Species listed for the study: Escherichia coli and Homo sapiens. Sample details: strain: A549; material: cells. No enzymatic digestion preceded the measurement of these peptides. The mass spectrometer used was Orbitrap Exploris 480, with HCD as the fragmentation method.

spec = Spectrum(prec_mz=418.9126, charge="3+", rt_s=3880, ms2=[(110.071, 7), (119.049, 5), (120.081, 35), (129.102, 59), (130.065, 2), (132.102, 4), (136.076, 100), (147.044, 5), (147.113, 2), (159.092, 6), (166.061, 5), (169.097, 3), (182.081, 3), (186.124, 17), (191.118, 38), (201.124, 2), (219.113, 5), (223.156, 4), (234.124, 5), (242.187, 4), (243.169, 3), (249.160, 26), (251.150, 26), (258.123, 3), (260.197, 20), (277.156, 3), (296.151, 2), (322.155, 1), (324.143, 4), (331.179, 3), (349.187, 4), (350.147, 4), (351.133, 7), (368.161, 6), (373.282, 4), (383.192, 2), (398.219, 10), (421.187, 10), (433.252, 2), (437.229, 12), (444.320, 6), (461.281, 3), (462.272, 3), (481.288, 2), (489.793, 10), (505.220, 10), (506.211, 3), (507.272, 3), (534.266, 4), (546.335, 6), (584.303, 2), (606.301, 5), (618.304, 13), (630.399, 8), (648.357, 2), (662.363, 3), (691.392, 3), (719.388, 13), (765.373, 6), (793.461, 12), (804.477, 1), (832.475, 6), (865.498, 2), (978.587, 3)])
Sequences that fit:
- YLGKYWAIKL | 0.99
Bond coverage: 9 of 9
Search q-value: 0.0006
Species: Homo sapiens
Neutral mass: 1253.716 Da
Ion assignments: imm. Y (136.08), a2+ (249.16), y2+ (260.20), y6+ (793.46), internal-YWA (421.19), y8++ (489.79), y5+ (630.40), y4+ (444.32), imm. W (159.09), y9++ (546.34), y3+ (373.28), y1+ (132.10), y2-H2O+ (242.19), internal-GKY (349.19), y8+ (978.59), b4+ (462.27), b2+ (277.16), y7++ (461.28), y2-NH3+ (243.17)